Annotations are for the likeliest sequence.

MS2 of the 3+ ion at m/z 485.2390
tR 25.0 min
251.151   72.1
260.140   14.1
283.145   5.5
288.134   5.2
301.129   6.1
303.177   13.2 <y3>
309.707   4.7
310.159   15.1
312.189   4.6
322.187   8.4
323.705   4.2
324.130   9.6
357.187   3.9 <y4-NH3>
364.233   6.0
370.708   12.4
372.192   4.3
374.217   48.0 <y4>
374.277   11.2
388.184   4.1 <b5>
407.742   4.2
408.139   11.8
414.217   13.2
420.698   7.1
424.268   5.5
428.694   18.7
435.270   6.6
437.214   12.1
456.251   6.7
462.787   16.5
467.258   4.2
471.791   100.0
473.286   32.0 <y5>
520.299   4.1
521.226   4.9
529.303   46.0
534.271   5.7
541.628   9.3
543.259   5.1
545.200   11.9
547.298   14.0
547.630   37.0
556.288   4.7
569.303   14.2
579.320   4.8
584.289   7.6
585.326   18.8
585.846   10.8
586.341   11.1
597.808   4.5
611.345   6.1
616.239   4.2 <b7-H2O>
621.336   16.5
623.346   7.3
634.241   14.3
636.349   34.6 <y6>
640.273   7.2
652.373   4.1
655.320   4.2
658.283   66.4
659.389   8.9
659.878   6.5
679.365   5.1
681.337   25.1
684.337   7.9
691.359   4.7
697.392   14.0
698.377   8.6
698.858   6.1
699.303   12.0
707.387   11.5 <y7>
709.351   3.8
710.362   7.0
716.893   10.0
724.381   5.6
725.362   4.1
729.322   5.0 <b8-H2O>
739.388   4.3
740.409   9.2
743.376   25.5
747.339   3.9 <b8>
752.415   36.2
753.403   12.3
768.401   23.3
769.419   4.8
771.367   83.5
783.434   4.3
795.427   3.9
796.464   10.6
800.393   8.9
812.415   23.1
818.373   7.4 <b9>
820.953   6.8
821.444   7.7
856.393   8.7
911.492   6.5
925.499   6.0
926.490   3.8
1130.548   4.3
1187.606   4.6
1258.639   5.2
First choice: TGSAAMDLAYVAAGR (90%)
PTMs: none
Chemical formula: C61H100N18O21S
Calculated mass: 1452.7031 Da
Mass error: -5.5 ppm
Explained intensity: 13%
Bond coverage: 6 of 14
Precursor neutral mass: 1452.695 Da
Residues whose order the peaks leave open: T1-A5, M6-L8, A13-R15

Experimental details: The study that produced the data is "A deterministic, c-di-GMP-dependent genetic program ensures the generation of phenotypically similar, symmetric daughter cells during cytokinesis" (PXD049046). The biological material was derived from Myxococcus xanthus. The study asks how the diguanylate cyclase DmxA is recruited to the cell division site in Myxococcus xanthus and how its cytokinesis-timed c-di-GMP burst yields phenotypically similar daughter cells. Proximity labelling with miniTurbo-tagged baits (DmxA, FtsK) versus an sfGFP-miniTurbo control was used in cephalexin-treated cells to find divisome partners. Recorded for this sample: material: cells; treatment: biotin 100 µM and cephalexin 35 µg/ml; time: 4 h; medium: 1% CTT liquid medium; extract: streptavidin enrichment of biotinylated proteins, on-bead tryptic digest. Peptides were generated by digestion with trypsin. MS2 spectra: HCD, acquired on Orbitrap Exploris 480.